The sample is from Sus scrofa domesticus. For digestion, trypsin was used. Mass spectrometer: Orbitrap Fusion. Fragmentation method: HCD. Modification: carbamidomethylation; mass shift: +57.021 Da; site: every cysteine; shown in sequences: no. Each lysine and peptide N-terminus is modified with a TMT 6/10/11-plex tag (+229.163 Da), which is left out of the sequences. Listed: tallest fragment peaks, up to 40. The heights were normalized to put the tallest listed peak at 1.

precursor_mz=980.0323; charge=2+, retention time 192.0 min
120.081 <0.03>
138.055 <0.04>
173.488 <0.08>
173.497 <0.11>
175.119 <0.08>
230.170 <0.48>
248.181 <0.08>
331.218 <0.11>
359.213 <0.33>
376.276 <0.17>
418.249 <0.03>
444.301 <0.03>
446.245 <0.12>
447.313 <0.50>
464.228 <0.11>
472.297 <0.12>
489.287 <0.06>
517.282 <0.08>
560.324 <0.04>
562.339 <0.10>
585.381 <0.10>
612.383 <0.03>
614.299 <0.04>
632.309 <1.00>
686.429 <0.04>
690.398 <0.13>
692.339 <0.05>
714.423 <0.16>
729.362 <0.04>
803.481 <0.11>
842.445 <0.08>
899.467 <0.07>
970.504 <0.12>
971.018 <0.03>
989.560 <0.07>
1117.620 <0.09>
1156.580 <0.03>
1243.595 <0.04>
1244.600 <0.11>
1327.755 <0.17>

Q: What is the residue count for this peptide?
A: Residue count: 14.

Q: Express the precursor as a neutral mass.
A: In daltons, 1958.050, from (m/z − 1.00728) × 2.

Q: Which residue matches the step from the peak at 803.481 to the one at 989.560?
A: Subtraction gives 186.079, which matches the residue mass of tryptophan (W) (186.079).

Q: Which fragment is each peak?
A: {"376.276": "y1 +K", "447.313": "y2 +A", "562.339": "y3 +D", "690.398": "y4 +Q", "803.481": "y5 +L", "989.560": "y6 +W", "1117.620": "y8 +GA", "1327.755": "y10 +PL", "359.213": "b1 +E", "446.245": "b2 +S", "517.282": "b3 +A", "632.309": "b4 +D", "729.362": "b5 +P", "842.445": "b6 +L", "899.467": "b7 +G", "970.504": "b8 +A", "1156.580": "b9 +W", "614.299": "b4-H2O", "331.218": "a1", "418.249": "a2", "489.287": "a3", "971.018": "precursor-H2O(2+)", "230.170": "intact tag"}

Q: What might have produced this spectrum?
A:
  ESADPLGAWLQDAK (prob. 99%)
Probably co-isolated: EILEPPEIDLDASMR, 2+, precursor 979.01. Ions: y1 175.119, y4 464.228, b2 472.297, b3 585.381, y6 692.339, b4 714.423, y11 1243.595